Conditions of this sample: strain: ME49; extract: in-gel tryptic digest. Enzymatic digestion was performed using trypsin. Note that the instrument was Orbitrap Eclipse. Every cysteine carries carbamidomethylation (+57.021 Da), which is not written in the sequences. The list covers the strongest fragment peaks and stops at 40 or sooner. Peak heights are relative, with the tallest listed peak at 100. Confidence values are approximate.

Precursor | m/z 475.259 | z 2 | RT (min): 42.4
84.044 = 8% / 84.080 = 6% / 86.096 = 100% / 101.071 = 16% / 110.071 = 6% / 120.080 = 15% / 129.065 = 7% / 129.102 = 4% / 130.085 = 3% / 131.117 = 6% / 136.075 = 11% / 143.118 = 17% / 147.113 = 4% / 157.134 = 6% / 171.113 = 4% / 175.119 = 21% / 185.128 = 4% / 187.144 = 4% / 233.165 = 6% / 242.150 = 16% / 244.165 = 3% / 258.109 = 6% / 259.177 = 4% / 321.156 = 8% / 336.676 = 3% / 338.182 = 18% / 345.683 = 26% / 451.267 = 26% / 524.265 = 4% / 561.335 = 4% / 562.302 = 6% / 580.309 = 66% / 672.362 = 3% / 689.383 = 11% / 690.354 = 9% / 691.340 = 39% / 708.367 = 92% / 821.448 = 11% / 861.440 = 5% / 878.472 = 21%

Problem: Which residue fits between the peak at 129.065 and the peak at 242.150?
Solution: The gap equals 113.085 and corresponds to leucine or isoleucine (L/I), which has a residue mass of 113.084.

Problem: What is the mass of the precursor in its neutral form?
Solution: 948.503 Da = 2 × (m/z − 1.00728).

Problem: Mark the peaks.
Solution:
175.119,y1 +R
338.182,y2 +Y
451.267,y3 +L
580.309,y4 +E
708.367,y5 +Q
821.448,y6 +L
878.472,y7 +G
129.065,b2 +AG
242.150,b3 +L
321.156,y2-17
562.302,y4-18
690.354,y5-18
691.340,y5-17
345.683,y5-18(2+)
861.440,y7-17
101.071,a2
143.118,int GL-28
171.113,int GL
258.109,int QE
84.044,imm E-18
86.096,imm L/I
136.075,imm Y

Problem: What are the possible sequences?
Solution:
1. AGLQELYR, secure, 99%

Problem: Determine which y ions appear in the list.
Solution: y1, y2, y3, y4, y5, y6 and y7.

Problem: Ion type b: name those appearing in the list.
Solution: b2 and b3.

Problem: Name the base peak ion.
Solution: Ion imm L/I is the peak at m/z 86.096: the immonium ion of leucine or isoleucine.